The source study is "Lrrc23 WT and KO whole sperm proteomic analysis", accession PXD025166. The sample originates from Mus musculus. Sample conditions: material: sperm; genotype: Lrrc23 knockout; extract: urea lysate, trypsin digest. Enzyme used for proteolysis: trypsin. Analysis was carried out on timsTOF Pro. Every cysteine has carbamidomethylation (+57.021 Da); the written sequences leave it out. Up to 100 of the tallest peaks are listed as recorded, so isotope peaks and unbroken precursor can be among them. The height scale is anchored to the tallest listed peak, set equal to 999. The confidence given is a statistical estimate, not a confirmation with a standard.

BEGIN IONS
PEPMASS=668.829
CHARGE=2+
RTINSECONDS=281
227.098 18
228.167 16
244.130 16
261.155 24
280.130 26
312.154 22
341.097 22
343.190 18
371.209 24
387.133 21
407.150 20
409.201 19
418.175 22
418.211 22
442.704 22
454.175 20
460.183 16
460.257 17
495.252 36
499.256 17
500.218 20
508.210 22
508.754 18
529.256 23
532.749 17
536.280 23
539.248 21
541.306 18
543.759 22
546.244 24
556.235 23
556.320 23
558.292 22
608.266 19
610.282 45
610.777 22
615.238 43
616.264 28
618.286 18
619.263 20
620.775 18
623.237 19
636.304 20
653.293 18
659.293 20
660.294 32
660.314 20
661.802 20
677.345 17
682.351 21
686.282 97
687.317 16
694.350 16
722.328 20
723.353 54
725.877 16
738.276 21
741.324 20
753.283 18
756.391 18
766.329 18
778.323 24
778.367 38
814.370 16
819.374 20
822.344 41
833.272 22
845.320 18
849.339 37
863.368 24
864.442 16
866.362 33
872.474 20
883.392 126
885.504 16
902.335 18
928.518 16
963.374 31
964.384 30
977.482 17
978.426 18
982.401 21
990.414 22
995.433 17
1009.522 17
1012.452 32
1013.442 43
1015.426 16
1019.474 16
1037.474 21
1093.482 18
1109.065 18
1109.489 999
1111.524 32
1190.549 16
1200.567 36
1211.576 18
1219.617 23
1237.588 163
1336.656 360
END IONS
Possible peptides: {"VKPECLDAYNK": 0.99}
Elemental formula: C58H93N15O19S; Theoretical neutral mass: 1335.6493 Da; Backbone bonds with an ion: 9 of 10; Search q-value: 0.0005; From protein: Protein NipSnap homolog 2 (Nipsnap2, O55126); Location: 76-86; Termini: one end was not made by the enzyme; Order not fixed by the main ion series: A8-Y9
Labelled peaks:
261.16	y2
495.25	y4
610.28	y5
723.35	y6
883.39	y7
1012.45	y8
1109.49	y9
1237.59	y10
228.17	b2
1190.55	b10
244.13	y2-NH3
866.36	y7-NH3
546.24	y9-H2O²⁺
660.31	prec-NH3²⁺
1336.66	prec
387.13	internal PEC
460.18	internal CLDA
500.22	internal PECL
686.28	internal PECLDA